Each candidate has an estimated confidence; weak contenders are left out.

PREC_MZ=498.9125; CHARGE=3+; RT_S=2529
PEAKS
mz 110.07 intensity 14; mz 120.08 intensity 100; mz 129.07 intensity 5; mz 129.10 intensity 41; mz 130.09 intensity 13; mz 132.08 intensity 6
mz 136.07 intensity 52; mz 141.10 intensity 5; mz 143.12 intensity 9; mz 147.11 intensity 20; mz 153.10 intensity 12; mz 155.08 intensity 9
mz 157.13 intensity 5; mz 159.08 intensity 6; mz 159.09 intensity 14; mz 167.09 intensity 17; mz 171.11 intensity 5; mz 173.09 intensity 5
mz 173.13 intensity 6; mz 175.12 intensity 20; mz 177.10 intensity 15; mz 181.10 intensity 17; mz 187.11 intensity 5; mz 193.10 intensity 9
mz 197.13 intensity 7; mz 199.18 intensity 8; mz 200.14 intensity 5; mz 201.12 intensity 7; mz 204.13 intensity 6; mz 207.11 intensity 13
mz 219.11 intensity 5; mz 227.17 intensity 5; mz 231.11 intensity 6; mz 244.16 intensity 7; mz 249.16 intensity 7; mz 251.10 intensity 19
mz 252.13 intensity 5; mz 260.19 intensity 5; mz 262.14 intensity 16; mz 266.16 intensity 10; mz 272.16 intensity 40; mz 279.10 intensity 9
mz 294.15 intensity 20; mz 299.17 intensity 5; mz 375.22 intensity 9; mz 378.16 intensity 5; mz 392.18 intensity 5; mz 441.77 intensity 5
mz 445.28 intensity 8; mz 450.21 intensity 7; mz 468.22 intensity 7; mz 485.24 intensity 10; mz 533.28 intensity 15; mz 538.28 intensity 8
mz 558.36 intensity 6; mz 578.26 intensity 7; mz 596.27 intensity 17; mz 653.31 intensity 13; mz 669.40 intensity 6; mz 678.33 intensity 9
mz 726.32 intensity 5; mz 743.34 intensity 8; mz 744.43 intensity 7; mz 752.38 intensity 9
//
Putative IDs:
1. H(cam)VSSQFVDYLDK, probability 40%
2. (cam)-HVSSQFVDYLDK, probability 30%
Annotated peaks, taking the likeliest candidate: 110.07 immonium H, 120.08 immonium F, 129.10 y1-H2O, 130.09 y1-NH3, 136.07 immonium Y, 147.11 y1, 167.09 a1, 187.11 int. VS, 251.10 int. DY-CO, 262.14 y2, 266.16 a2, 279.10 int. DY, 294.15 b2, 375.22 y3, 378.16 int. VDY, 392.18 int. DYL, 450.21 b4-H2O, 468.22 b4, 538.28 y4, 578.26 b5-H2O, 596.27 b5, 653.31 y5, 726.32 b6-NH3, 743.34 b6, 752.38 y6

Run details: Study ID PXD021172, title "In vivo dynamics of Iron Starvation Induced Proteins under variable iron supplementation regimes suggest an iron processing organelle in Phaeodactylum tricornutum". This one is from Phaeodactylum tricornutum. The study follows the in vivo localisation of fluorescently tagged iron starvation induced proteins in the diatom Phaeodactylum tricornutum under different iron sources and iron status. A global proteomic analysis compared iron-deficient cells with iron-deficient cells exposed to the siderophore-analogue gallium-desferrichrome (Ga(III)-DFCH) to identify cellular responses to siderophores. Recorded for this sample: material: cells. The enzyme used for digestion was trypsin. Data acquired on Q Exactive Plus.